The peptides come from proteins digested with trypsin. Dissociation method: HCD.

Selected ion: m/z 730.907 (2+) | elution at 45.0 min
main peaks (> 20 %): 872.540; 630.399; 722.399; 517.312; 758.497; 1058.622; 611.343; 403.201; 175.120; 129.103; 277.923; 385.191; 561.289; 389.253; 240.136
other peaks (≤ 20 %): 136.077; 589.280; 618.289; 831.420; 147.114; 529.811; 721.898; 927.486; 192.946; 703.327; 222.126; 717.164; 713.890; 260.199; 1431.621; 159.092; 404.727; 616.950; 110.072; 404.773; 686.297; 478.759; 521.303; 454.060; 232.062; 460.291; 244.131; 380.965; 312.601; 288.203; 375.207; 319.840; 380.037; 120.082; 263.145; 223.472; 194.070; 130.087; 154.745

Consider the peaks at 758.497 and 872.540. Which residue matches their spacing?
Between the peaks lies a gap of 114.043, matching asparagine (N), for which the residue mass is 114.043.

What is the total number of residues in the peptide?
Residue count: 11.

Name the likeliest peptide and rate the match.
(pyro)-QKYWNKLQTLR (0.99)

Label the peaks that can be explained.
imm. Y: 136.077
imm. W: 159.092
y1: 175.120
b2-H2O: 222.126
b2: 240.136
y2: 288.203
a3: 375.207
b3-H2O: 385.191
y3: 389.253
b3: 403.201
y4: 517.312
y8-NH3^2+: 521.303
y8^2+: 529.811
a4: 561.289
b4: 589.280
y9^2+: 611.343
y5: 630.399
b5-NH3: 686.297
b5: 703.327
precursor-H2O^2+: 721.898
precursor-NH3^2+: 722.399
y6: 758.497
b6: 831.420
y7: 872.540
b7-NH3: 927.486
y8: 1058.622

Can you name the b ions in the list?
b2, b3, b4, b5 and b6.